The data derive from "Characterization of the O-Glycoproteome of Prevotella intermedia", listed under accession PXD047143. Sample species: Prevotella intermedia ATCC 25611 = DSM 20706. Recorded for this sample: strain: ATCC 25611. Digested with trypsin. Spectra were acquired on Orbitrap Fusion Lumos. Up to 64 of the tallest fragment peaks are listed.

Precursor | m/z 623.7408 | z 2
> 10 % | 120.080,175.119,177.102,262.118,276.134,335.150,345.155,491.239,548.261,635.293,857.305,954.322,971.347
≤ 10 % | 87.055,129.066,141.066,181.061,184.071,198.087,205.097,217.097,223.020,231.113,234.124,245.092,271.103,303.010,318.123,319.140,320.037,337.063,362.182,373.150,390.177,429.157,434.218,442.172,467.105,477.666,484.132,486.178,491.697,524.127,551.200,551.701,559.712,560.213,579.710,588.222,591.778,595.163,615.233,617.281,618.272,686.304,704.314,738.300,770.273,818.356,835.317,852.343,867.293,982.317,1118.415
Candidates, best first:
* AGFNC(cys)SGGVC(cam)R (very likely)
Mods: cysteinylation on C5 and carbamidomethylation on C10
Share of listed intensity explained: 87%
Precursor neutral mass: 1245.467 Da
Ion assignments: 87.055 immonium N, 120.080 immonium F, 129.066 b2, 175.119 y1, 177.102 internal GF-28, 205.097 internal GF, 234.124 internal FN-28, 262.118 internal FN, 276.134 b3, 318.123 y2-17, 319.140 internal GFN, 335.150 y2, 337.063 internal NC(cys), 362.182 a4, 373.150 b4-17, 390.177 b4, 429.157 y7(2+), 434.218 y3, 477.666 y8-17(2+), 484.132 internal FNC(cys), 486.178 y8(2+), 491.239 y4, 548.261 y5, 551.200 y9-17(2+), 551.701 y9-17(2+) 13C, 559.712 y9(2+), 560.213 y9(2+) 13C, 579.710 y10-17(2+), 588.222 y10(2+), 595.163 b5-17, 615.233 precursor-17(2+), 617.281 y6-18, 618.272 y6-17, 635.293 y6, 857.305 y7, 954.322 y8-17, 971.347 y8, 1118.415 y9